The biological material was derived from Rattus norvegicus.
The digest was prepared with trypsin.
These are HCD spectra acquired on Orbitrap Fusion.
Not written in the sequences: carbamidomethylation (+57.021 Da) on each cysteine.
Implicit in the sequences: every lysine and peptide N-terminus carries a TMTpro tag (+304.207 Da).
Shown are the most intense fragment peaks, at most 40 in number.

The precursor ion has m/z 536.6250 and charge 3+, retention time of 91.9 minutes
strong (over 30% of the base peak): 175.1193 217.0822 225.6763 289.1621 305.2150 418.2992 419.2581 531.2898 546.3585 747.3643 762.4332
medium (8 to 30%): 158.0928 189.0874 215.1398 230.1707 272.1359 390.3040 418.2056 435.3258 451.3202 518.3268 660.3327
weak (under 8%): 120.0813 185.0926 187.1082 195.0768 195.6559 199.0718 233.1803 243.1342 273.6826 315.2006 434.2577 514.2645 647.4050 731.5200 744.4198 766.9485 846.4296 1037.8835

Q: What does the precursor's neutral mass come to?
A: A neutral mass of 1606.853 Da follows from (m/z − 1.00728) × 3.

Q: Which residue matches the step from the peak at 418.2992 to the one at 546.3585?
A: The residue matching the gap of 128.0593 is glutamine (Q), residue mass 128.0586.

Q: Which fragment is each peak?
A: 175.1193 [y1], 289.1621 [y2], 418.2056 [y3], 531.2898 [y4], 660.3327 [y5], 747.3643 [y6], 846.4296 [y7], 418.2992 [b1], 546.3585 [b2], 647.4050 [b3], 762.4332 [b4], 158.0928 [y1-NH3], 272.1359 [y2-NH3], 514.2645 [y4-NH3], 744.4198 [b4-H2O], 390.3040 [a1], 187.1082 [int. VS], 189.0874 [int. TD-CO], 199.0718 [int. TD-H2O], 215.1398 [int. EL-CO], 217.0822 [int. TD], 243.1342 [int. EL], 305.2150 [tag ion]

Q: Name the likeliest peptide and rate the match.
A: LQTDVSELENR
How sure: firm, 99%
Lower-ranked matches: n/a

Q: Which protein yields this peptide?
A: Leucine zipper transcription factor-like protein 1 (Lztfl1, Q562C6), residues 98 to 108.

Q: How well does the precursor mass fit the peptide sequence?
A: A theoretical m/z of 536.6235 puts the error at +2.8 ppm.

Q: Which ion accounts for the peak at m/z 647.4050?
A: At m/z 647.4050 the ion is b3, which denotes the first 3 residues (LQT), charge 1+.